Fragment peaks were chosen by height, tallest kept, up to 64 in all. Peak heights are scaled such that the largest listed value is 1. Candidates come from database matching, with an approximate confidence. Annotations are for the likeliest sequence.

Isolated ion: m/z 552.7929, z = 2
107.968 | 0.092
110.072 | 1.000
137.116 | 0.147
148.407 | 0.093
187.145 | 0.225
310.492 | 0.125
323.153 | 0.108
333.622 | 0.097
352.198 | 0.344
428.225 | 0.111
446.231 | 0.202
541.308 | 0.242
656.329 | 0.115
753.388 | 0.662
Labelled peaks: 110.072 -> immonium H, 137.116 -> y1-H2O, 187.145 -> a2, 352.198 -> b3, 428.225 -> y4, 541.308 -> y5, 656.329 -> y6, 753.388 -> y7
Interpretation: TLHPDLGTDK[Label:13C(6)15N(2)]
Estimated probability: 90%
Modified residues: a heavy SILAC label on K10
Elemental formula: C41[13C]6H77N11[15N]2O17
Monoisotopic mass: 1103.5702 Da
Error: +0.9 ppm
Bonds covered: 4 of 9
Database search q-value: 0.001
From protein: L-lactate dehydrogenase A chain (LDHA, P00338)
Organism: Homo sapiens
Observed mass: 1103.571 Da
Order not shown by the fragments: T1-H3, G7-K10

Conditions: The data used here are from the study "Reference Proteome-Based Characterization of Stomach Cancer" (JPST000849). This sample is of Homo sapiens origin. Recorded for this sample: strain: SNU-1; material: cells; health: stomach cancer; fraction: fraction 7. Cleavage enzyme: trypsin. The spectra come from Q Exactive, and fragmentation was by HCD.